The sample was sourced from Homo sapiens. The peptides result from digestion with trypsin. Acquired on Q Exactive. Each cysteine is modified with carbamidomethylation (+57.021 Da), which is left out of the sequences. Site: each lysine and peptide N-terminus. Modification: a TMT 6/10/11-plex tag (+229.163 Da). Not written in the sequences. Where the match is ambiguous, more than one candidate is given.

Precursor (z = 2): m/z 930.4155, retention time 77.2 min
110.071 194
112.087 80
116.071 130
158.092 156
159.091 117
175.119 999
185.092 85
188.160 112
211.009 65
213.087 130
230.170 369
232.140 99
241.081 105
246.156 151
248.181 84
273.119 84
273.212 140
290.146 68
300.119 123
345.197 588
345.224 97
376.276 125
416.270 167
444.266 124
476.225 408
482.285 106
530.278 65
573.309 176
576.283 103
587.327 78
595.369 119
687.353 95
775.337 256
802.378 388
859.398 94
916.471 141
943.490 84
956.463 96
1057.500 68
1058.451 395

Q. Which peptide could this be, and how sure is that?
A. DVENDGPEPSDWDR
Certainty: 99%

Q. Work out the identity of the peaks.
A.
112.087	immonium R-NH3
158.092	y1-NH3
159.091	immonium W
175.119	y1
185.092	internal-PS
230.170	intact tag
273.119	y2-NH3
290.146	y2
300.119	internal-PSD
345.197	b1
416.270	a2
444.266	b2
476.225	y3
573.309	b3
687.353	b4
775.337	y6
802.378	b5
859.398	b6
1058.451	y9

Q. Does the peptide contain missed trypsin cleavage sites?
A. Missed sites: 0.

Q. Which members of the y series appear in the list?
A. y1, y2, y3, y6 and y9.

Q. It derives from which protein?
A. Serine/threonine-protein phosphatase 2A regulatory subunit B'' subunit alpha (PPP2R3A, Q06190), residues 1075 to 1088.

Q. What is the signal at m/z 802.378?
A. The identity of the m/z 802.378 peak is b5: the first 5 residues (DVEND), charge 1+.